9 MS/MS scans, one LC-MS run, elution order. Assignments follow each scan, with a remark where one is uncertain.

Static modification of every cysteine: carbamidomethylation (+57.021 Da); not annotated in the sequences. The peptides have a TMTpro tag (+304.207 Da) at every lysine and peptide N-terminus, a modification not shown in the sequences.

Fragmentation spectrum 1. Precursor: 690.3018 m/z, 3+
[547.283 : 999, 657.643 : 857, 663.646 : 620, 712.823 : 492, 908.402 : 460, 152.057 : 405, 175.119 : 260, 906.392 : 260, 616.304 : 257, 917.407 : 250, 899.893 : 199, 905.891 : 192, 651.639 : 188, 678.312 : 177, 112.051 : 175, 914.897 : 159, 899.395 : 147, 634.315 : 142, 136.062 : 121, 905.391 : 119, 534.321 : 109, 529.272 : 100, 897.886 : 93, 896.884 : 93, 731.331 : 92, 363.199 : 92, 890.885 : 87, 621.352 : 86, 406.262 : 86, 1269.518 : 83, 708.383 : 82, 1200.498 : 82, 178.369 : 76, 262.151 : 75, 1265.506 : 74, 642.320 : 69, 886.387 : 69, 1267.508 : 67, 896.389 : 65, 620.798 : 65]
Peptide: TQSSSCERDS(+79.97)PSTSR (prob. 99%)
Cleavages seen: 10 of 14; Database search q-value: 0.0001; Taxon: Mus musculus
Annotation:
175.119 → y1
262.151 → y2
363.199 → y3
547.283 → y5
406.262 → b1
534.321 → b2
621.352 → b3
708.383 → b4
620.798 → b8++
678.312 → b9++
529.272 → y5-H2O
616.304 → y6-H3PO4
731.331 → y7-H3PO4
712.823 → b10-H3PO4++
657.643 → precursor-H3PO4+++

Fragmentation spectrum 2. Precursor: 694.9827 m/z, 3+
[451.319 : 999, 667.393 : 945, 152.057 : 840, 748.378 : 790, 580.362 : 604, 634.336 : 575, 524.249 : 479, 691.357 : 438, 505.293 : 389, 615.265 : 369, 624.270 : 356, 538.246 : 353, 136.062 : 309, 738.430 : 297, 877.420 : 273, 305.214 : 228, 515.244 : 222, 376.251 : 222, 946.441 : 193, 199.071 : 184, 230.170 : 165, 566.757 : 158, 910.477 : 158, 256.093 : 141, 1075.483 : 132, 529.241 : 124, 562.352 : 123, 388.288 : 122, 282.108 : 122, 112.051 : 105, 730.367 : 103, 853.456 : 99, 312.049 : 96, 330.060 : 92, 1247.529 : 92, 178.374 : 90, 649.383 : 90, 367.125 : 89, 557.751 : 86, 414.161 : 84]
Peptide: AEEGGES(+79.97)EGDASEK (prob. 99%)
Cleavages seen: 12 of 13; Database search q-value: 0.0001; Taxon: Mus musculus
Annotation:
451.319 → y1
580.362 → y2
667.393 → y3
738.430 → y4
853.456 → y5
910.477 → y6
376.251 → b1
505.293 → b2
634.336 → b3
691.357 → b4
748.378 → b5
877.420 → b6
562.352 → y2-H2O
649.383 → y3-H2O
730.367 → b5-H2O
946.441 → b7-H3PO4
1075.483 → b8-H3PO4
1247.529 → b10-H3PO4
305.214 → cleaved tag

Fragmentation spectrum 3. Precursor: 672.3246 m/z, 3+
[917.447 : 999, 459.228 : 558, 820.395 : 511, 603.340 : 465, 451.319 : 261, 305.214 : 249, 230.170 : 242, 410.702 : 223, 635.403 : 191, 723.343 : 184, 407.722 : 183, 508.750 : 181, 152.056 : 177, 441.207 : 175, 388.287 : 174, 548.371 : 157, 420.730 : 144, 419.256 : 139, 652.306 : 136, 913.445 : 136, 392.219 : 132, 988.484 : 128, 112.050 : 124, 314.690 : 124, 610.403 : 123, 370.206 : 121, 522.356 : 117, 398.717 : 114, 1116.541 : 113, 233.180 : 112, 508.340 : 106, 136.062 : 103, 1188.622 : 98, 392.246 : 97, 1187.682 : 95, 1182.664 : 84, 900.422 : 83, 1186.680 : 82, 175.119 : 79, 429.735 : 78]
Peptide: NTT(+79.97)PTGAAPPAGMTSTR (prob. 70%) or NT(+79.97)TPTGAAPPAGMTSTR (prob. 20%)
Same sequence; the site is what is uncertain.
Taxon: Mus musculus
Annotation (top candidate):
175.119 → y1
652.306 → y6
723.343 → y7
820.395 → y8
410.702 → y8++
917.447 → y9
459.228 → y9++
988.484 → y10
1116.541 → y12
419.256 → b1
900.422 → y9-NH3
603.340 → b3-H3PO4
305.214 → cleaved tag

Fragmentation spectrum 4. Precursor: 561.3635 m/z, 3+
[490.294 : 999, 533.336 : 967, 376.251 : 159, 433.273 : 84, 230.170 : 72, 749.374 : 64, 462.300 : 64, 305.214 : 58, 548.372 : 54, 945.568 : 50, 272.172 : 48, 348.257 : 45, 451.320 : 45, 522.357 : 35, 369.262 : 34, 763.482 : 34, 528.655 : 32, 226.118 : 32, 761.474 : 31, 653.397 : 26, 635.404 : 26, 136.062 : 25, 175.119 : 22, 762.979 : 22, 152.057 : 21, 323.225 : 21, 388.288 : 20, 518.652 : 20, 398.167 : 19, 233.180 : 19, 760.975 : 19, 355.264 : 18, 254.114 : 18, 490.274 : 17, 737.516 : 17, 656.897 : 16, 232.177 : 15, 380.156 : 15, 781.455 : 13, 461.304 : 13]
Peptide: KPNVSPK (prob. 70%) or KPAGATPK (prob. 15%)
More than one sequence is compatible with the scan.
Annotation (top candidate):
451.320 → y1
548.372 → y2
635.404 → y3
945.568 → y6
737.516 → b1
369.262 → b1++
305.214 → cleaved tag

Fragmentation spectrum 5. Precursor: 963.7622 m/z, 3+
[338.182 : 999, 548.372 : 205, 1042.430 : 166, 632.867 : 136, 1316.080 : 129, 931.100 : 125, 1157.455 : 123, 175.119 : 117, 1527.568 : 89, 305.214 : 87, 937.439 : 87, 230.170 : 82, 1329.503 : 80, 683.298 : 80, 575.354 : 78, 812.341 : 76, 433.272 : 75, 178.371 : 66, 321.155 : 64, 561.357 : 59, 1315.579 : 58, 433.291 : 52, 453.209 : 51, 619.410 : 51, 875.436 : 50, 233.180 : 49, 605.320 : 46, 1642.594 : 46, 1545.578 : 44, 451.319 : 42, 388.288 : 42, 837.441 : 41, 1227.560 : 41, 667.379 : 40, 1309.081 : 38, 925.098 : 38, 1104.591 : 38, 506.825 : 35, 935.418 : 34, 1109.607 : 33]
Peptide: QKFHDS(+79.97)EGDDTEETEDYR (prob. 99%)
Cleavages seen: 13 of 17; Taxon: Mus musculus
Annotation:
175.119 → y1
338.182 → y2
453.209 → y3
683.298 → y5
812.341 → y6
1042.430 → y8
1157.455 → y9
1329.503 → y11
433.272 → b1
433.291 → b2++
506.825 → b3++
575.354 → b4++
632.867 → b5++
321.155 → y2-NH3
1527.568 → y13-H3PO4
1642.594 → y14-H3PO4
667.379 → b6-H3PO4++
875.436 → b10-H3PO4++
1227.560 → b16-H3PO4++
1309.081 → b17-H3PO4++
931.100 → precursor-H3PO4+++
305.214 → cleaved tag

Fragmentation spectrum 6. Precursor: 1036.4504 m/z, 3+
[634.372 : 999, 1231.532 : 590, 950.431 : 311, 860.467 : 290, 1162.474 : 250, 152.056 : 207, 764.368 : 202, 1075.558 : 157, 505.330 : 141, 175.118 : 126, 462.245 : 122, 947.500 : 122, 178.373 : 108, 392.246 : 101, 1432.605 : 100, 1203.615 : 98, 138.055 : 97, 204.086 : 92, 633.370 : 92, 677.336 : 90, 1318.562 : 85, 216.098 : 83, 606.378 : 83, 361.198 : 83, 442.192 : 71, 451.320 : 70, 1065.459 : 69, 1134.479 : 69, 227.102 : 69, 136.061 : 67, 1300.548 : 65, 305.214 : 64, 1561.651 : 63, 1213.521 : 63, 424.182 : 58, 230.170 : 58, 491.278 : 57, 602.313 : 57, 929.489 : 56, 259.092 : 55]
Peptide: SLEPESQQSSAENSPS(+79.97)DGESSQTWR (prob. 95%)
Cleavages seen: 14 of 24; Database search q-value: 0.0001; Taxon: Mus musculus
Annotation:
175.118 → y1
361.198 → y2
462.245 → y3
677.336 → y5
764.368 → y6
950.431 → y8
1065.459 → y9
392.246 → b1
505.330 → b2
634.372 → b3
860.467 → b5
947.500 → b6
1075.558 → b7
1203.615 → b8
1134.479 → y10-H3PO4
1231.532 → y11-H3PO4
1318.562 → y12-H3PO4
1432.605 → y13-H3PO4
1561.651 → y14-H3PO4
929.489 → b6-H2O
606.378 → a3
216.098 → int. SQ
227.102 → int. EP
442.192 → int. PESQ
305.214 → cleaved tag

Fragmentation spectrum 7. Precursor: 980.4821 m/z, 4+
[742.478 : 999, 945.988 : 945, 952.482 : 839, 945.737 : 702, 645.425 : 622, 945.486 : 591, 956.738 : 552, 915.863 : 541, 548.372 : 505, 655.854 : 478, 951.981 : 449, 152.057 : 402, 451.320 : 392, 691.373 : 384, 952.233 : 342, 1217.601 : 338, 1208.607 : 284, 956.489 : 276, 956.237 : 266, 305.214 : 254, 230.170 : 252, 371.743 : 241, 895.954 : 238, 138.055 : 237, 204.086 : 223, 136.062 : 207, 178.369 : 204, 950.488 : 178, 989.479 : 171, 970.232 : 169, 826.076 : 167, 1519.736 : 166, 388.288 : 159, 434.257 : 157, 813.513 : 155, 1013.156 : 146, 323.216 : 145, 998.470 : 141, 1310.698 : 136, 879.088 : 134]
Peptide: ESPRPPAAAEAPAGS(+79.97)DGEDGGRRDFVEAPPPK (prob. 85%)
Cleavages seen: 8 of 31; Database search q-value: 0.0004; Taxon: Mus musculus
Annotation:
451.320 → y1
548.372 → y2
645.425 → y3
323.216 → y3++
742.478 → y4
371.743 → y4++
813.513 → y5
434.257 → b1
1310.698 → b10
655.854 → b10++
691.373 → b11++
895.954 → b16-H3PO4++
305.214 → cleaved tag

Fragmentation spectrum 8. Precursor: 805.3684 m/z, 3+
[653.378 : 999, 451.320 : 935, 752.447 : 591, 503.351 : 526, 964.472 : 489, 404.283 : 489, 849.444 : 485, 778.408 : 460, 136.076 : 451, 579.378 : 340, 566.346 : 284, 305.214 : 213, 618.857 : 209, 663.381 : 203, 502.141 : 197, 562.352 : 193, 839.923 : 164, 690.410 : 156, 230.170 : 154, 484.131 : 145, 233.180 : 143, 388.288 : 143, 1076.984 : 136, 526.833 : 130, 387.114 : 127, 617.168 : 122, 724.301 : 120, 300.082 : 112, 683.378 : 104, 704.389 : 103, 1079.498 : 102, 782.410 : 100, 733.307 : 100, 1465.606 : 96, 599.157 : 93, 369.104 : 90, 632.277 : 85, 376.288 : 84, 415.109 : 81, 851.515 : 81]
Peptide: VVCDADDS(+79.97)DSDVVSDK (prob. 85%) or VVCDADDSDS(+79.97)DVVSDK (prob. 15%)
Same sequence; the site is what is uncertain.
Cleavages seen: 12 of 15; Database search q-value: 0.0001; Taxon: Mus musculus
Annotation (top candidate):
451.320 → y1
566.346 → y2
653.378 → y3
752.447 → y4
851.515 → y5
404.283 → b1
503.351 → b2
663.381 → b3
778.408 → b4
849.444 → b5
964.472 → b6
1079.498 → b7
1465.606 → b11-H3PO4
376.288 → a1
305.214 → cleaved tag

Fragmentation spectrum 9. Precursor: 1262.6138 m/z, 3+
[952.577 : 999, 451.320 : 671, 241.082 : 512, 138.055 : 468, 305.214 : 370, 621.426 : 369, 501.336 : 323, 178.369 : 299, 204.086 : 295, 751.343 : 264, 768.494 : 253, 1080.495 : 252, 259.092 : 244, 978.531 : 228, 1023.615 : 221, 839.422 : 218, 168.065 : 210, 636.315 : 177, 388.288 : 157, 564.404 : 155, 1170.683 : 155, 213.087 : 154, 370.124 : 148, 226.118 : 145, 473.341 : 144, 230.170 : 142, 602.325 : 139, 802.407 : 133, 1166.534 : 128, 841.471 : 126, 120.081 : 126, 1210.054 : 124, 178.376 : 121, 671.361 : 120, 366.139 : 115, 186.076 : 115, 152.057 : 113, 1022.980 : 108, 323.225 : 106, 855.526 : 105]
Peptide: SEDDSAKFDS(+79.97)NEEDTASVFAPSFGLK (prob. 95%)
Cleavages seen: 12 of 25; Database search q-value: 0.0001; Taxon: Mus musculus
Annotation:
451.320 → y1
564.404 → y2
621.426 → y3
768.494 → y4
855.526 → y5
952.577 → y6
1023.615 → y7
1170.683 → y8
636.315 → b3
751.343 → b4
671.361 → b7++
802.407 → b9++
1022.980 → b13-H3PO4++
1080.495 → b14-H3PO4++
1166.534 → b16-H3PO4++
1210.054 → b17-H3PO4++
241.082 → int. EE-H2O
259.092 → int. EE
120.081 → imm. F
305.214 → cleaved tag

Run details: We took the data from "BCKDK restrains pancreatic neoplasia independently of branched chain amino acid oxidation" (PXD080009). The sample under study is from Mus musculus. Sample details: material: pancreas tissue; extract: phosphopeptide enrichment (Fe-NTA). enzyme=trypsin. Acquisition details: instrument Orbitrap Fusion Lumos, fragmentation HCD.